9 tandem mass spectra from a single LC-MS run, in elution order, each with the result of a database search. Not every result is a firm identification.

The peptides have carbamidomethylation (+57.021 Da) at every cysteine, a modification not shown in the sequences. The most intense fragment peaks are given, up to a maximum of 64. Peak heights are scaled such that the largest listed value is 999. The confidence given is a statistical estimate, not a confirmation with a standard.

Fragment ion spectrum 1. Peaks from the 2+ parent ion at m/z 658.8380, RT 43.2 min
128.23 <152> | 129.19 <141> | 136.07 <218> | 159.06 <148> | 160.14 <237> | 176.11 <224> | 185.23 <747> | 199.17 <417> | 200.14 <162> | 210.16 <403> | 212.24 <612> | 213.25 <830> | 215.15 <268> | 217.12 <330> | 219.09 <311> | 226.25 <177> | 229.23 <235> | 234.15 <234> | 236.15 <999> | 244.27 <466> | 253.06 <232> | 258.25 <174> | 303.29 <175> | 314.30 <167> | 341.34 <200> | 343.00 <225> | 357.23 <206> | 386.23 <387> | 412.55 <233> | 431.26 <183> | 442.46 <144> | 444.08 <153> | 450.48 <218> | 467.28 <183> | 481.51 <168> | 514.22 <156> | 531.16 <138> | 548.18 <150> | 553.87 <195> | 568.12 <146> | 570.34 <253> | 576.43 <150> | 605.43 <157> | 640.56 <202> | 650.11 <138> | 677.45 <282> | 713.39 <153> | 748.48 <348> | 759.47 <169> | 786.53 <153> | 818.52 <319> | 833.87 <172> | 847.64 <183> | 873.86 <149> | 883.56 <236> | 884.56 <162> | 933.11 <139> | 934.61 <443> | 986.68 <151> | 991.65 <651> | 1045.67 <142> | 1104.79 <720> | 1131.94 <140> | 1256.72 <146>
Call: VLLGGEATGEAN[Deamidated]GK (low)
Fragment ions:
185.23,a_2
213.25,b_2
412.55,a_5
576.43,y_6
640.56,b_7
650.11,precursor-H2O++
677.45,y_7
748.48,y_8
934.61,y_10
991.65,y_11
1104.79,y_12

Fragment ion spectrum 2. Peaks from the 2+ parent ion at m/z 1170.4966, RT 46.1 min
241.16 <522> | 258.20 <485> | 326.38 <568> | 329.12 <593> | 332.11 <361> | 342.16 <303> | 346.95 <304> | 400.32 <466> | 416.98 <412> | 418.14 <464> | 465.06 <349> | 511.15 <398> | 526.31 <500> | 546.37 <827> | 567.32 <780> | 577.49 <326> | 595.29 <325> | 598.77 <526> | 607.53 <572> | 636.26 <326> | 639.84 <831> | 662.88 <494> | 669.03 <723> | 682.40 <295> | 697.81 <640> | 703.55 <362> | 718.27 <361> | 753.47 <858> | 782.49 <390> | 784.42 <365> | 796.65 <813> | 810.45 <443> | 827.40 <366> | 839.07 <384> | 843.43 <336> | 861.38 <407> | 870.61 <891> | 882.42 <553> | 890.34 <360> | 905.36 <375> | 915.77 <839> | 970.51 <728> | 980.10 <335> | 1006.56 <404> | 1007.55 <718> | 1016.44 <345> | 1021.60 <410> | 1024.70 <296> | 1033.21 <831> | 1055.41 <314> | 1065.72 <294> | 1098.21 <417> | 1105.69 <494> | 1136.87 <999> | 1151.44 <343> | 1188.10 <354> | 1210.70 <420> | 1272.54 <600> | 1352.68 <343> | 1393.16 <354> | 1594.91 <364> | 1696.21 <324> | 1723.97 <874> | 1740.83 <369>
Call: GGHEDVSAGPVEEQSDEAQAAEQ (very high)
Fragment ions:
418.14,y_4
546.37,y_5
595.29,b_6
682.40,b_7
753.47,b_8
810.45,b_9
861.38,y_8
1006.56,b_11
1594.91,b_16
1723.97,b_17

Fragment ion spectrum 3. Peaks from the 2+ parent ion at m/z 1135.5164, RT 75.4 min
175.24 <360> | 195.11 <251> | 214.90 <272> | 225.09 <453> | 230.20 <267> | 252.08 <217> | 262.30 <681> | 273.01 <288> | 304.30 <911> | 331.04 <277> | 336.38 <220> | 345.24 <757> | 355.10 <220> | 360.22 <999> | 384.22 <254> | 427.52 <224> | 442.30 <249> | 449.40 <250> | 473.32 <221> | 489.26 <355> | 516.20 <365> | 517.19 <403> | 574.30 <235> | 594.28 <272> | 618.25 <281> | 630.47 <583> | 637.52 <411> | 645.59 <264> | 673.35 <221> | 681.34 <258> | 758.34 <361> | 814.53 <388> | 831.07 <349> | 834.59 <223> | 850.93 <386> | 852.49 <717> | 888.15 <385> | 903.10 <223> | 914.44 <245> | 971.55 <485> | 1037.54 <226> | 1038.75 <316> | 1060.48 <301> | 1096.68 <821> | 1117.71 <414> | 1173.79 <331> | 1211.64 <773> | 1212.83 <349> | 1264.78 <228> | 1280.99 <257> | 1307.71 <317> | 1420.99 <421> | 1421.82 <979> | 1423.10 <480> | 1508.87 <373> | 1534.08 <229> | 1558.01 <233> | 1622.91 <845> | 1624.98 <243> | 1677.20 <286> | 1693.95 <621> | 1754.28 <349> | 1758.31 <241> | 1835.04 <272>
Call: YTIAQANSPLN[Deamidated]EDNTFADER (very high)
Fragment ions:
175.24,y_1
304.30,y_2
449.40,b_4
473.32,y_4-NH3
630.47,b_6-H2O
637.52,y_5
834.59,y_7-H2O
852.49,y_7
1096.68,y_9
1211.64,y_10
1212.83,y_10 M+1
1421.82,y_12
1508.87,y_13
1622.91,y_14
1693.95,y_15
1835.04,b_17-NH3

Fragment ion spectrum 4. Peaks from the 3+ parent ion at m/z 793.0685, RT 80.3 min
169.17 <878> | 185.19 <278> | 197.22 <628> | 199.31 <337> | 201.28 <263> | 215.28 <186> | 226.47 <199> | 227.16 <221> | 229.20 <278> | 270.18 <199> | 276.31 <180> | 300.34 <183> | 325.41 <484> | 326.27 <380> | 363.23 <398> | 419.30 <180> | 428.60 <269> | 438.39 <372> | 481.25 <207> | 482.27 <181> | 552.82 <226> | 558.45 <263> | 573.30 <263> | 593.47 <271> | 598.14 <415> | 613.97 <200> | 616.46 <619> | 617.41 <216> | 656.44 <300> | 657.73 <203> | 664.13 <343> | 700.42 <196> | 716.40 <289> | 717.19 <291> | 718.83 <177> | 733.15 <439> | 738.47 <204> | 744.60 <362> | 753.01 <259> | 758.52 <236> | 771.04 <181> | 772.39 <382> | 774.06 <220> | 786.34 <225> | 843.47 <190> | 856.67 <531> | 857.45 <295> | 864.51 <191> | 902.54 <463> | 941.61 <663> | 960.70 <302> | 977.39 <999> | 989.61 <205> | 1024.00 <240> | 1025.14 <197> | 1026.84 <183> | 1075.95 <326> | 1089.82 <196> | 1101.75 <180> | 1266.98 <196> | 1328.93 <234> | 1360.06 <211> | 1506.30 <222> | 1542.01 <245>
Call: LDPVAGIAVDVTHETDQPGVSEK (high)
Fragment ions:
201.28,a_2
229.20,b_2
276.31,y_2
363.23,y_3
613.97,y_11++
616.46,y_6
617.41,y_6 M+1
664.13,y_12++
700.42,b_14-H2O++
717.19,y_21+++
744.60,y_7
856.67,y_16++
941.61,y_18++
960.70,y_9
977.39,y_19++
1026.84,y_20++

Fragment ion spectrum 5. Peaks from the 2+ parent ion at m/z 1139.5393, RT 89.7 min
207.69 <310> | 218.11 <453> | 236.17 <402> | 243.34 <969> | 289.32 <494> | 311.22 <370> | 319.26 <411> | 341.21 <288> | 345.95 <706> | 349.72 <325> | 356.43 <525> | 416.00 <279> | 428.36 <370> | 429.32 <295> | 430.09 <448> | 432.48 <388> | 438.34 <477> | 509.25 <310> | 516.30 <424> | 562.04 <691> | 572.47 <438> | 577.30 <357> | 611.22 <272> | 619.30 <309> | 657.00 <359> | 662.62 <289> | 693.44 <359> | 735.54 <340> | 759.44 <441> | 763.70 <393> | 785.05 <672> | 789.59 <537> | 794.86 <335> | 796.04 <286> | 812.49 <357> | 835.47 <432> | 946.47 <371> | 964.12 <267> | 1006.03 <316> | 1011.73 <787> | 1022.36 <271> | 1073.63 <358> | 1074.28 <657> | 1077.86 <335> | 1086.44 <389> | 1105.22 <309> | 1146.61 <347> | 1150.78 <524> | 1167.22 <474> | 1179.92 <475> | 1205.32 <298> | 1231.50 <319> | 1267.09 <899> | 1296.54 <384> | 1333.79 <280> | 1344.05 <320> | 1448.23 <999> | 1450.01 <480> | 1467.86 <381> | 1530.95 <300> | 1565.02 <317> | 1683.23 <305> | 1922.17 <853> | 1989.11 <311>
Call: M[Oxidation]TQPNPTQPSPTQQNHDLAR picked at isotope +1 (very low)
Fragment ions:
1011.73,b_9
1179.92,y_10
1267.09,y_11

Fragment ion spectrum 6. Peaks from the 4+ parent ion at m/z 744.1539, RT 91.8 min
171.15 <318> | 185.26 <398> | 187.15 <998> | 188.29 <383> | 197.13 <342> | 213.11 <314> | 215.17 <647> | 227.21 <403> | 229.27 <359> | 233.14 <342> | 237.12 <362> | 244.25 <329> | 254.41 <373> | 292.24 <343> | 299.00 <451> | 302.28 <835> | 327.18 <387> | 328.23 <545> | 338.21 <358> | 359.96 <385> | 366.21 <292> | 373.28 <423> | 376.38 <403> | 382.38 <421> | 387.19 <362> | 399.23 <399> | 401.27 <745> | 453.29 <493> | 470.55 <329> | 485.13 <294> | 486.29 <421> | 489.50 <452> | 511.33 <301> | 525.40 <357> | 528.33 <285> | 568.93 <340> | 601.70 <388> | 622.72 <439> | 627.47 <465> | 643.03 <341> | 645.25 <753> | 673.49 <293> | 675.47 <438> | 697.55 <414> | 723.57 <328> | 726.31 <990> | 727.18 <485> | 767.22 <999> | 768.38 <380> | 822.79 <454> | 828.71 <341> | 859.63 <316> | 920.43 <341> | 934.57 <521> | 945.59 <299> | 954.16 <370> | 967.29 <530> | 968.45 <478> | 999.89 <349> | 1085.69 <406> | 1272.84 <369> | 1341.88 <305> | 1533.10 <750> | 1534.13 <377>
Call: LTGDETVKPVPGFVPYVEGQALFQRPK picked at isotope +1 (high)
Fragment ions:
187.15,a_2
215.17,b_2
244.25,y_2
382.38,y_3-H2O
387.19,b_4
528.33,y_4
645.25,y_17+++
675.47,y_5
767.22,y_13++
859.63,y_7
920.43,y_25+++
954.16,y_26+++
967.29,y_17++
1272.84,y_11
1341.88,b_13

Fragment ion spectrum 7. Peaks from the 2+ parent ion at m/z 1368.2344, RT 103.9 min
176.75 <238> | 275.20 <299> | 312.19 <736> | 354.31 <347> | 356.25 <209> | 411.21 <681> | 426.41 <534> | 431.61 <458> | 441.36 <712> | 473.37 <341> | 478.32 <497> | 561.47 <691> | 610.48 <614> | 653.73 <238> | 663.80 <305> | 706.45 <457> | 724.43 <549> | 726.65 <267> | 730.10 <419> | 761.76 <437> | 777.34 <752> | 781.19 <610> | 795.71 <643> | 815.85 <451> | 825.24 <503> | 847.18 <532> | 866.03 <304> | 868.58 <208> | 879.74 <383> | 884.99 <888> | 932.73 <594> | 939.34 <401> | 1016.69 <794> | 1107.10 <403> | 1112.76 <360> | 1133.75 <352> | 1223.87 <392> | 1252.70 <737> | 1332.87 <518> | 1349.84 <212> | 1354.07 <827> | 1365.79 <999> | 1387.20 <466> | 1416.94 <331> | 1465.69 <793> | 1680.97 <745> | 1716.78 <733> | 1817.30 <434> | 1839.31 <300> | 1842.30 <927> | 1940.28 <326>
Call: GQPLTVQATPDGALPADLVLASAGGSISK picked at isotope +1 (low)
Fragment ions:
706.45,y_8
724.43,b_7
777.34,y_9
868.58,a_9
1349.84,b_14
1940.28,y_21

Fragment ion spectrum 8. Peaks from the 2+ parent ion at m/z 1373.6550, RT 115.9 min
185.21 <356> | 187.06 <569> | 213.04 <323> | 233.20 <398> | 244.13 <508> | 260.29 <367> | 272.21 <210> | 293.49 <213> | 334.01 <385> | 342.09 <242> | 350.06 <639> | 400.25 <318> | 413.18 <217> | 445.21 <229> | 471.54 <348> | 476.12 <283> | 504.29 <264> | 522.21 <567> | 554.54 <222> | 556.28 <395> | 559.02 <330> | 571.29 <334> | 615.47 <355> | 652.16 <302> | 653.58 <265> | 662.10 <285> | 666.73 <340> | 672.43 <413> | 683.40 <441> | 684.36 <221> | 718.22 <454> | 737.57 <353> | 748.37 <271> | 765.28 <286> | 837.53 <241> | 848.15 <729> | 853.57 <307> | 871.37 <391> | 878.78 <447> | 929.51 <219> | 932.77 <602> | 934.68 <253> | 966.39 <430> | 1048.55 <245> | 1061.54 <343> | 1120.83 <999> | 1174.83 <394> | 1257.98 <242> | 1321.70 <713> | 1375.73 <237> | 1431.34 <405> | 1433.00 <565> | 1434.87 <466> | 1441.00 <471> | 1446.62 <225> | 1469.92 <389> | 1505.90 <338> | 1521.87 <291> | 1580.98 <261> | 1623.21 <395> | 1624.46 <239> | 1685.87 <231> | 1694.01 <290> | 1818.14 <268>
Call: EQTYEGYGPGGTAIFIETLTDNVNR picked at isotope +1 (high)
Fragment ions:
272.21,y_2-NH3
342.09,b_3-NH3
504.29,b_4-H2O
522.21,b_4
718.22,y_6
871.37,b_7
932.77,y_8
1061.54,y_9
1174.83,y_10
1321.70,y_11
1434.87,y_12
1505.90,y_13
1818.14,y_17

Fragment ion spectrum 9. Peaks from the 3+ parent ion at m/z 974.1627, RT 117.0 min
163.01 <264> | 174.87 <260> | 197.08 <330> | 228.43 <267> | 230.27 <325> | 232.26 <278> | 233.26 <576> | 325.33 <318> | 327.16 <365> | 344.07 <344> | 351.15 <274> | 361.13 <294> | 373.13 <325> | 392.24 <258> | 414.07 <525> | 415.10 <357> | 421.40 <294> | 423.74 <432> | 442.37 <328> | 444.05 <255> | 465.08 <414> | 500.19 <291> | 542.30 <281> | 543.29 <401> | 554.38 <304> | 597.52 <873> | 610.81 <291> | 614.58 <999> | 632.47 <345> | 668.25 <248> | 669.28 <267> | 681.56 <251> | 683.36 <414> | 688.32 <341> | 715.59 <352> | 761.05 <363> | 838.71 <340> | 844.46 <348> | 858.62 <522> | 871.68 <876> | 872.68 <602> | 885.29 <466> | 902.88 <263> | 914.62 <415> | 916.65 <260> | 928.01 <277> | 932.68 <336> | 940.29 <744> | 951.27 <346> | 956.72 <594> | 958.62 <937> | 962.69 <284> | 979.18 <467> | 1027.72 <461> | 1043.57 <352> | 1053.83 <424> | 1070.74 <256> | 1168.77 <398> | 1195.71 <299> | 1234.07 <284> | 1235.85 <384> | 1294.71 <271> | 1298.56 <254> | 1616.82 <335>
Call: YEVNPAYVEQLEAAGLTISGVTPGVEGR picked at isotope +1 (high)
Fragment ions:
232.26,y_2
361.13,y_3
392.24,b_3
614.58,y_6
715.59,y_7
871.68,y_9
872.68,y_9 M+1
928.01,y_19++
958.62,y_10
1053.83,b_20++

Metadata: The origin of the sample is Deinococcus radiodurans R1 = ATCC 13939 = DSM 20539. Sample details: strain: R1 (ATCC 13939); material: whole-cell lysate; genotype: wild type; treatment: 8-oxoG-modified RNA bait; medium: TGY; time: harvested at OD600 0.8; extract: RNA affinity pull-down eluate. The peptides result from digestion with trypsin. Fragmentation by HCD. MS2 resolution: low (0.5 m/z tolerance).